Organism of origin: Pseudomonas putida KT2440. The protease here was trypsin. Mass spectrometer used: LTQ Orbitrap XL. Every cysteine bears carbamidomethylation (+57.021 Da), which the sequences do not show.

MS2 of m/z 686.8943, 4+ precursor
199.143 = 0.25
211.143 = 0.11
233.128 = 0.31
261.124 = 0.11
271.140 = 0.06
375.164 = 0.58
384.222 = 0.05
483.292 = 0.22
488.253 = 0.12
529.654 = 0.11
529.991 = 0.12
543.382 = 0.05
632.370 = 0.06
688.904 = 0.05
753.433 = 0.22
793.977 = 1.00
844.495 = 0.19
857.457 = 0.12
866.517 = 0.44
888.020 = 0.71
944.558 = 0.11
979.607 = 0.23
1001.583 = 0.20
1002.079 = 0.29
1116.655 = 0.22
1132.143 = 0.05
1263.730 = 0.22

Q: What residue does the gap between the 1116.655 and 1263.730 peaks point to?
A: The match is phenylalanine (F): gap 147.075, residue mass 147.068.

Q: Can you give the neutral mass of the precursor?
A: The expression (m/z − 1.00728) × 4 evaluates to 2743.548 Da.

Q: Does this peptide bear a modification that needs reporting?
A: No, there is none to report.

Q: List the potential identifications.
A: VVGNLPYNISTPLIFHLLSHAGLIR, 0.99

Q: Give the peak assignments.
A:
753.433,y7
866.517,y8 +L
979.607,y9 +L
1116.655,y10 +H
1263.730,y11 +F
632.370,y11^2+
688.904,y12^2+ +I
793.977,y14^2+ +PL
529.654,y14^3+
844.495,y15^2+ +T
888.020,y16^2+ +S
944.558,y17^2+ +I
1001.583,y18^2+ +N
199.143,b2 +VV
483.292,b5 +GNL
857.457,b8 +PYN
211.143,int LP
233.128,int PY-CO
261.124,int PY
271.140,int VGN
375.164,int PYN
384.222,int VGNL
529.991,y14^3+ isotope
1002.079,y18^2+ isotope